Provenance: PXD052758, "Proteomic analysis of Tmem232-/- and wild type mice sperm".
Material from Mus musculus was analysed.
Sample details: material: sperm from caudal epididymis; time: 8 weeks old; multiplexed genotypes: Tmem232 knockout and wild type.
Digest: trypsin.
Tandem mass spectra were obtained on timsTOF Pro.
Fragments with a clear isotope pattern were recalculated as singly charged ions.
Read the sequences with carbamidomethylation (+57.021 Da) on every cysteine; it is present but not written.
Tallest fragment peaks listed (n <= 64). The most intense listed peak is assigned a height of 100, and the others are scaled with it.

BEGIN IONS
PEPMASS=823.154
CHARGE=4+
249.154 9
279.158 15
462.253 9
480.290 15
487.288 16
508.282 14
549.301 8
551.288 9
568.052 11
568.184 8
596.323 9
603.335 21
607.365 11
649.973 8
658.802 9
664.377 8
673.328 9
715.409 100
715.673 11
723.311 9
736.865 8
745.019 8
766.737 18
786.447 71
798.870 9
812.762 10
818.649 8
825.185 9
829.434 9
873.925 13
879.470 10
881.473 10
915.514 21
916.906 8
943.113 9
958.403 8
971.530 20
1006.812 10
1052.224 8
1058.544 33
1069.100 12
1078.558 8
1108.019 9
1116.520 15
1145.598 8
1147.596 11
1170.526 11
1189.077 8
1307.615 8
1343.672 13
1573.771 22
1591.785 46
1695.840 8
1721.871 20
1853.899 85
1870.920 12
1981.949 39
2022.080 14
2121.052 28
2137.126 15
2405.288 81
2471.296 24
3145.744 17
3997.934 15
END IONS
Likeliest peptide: ASLVHVGSQPHTEFTFDQYSSGQAIQDAIR (strong, 90%)
Theoretical neutral mass: 3288.5800 Da; Intensity explained: 49%; Bond coverage: 14 of 29; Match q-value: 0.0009; Protein match: von Willebrand factor A domain-containing protein 1 (Vwa1, Q8R2Z5); Taxon: Mus musculus; Order taken from the database: A1-L3, V4-H5, S8-Q9, P10-E13, F14-T15, F16-D17, G22-Q23, I25-R30
Fragment assignments: a_5 (480.290), b_5 (508.282), b_6 (607.365), b_7 (664.377), y_6 (715.409), b_19^3 (715.673), b_14-18^2 (736.865), y_7 (786.447), p-18^4 (818.649), b_9 (879.470), y_9 (971.530), y_27^3 (1006.812), y_10 (1058.544), b_20-17^2 (1108.019), b_20^2 (1116.520), y_11 (1145.598), b_13 (1343.672), b_15-18 (1573.771), b_15 (1591.785), b_17 (1853.899), b_18 (1981.949)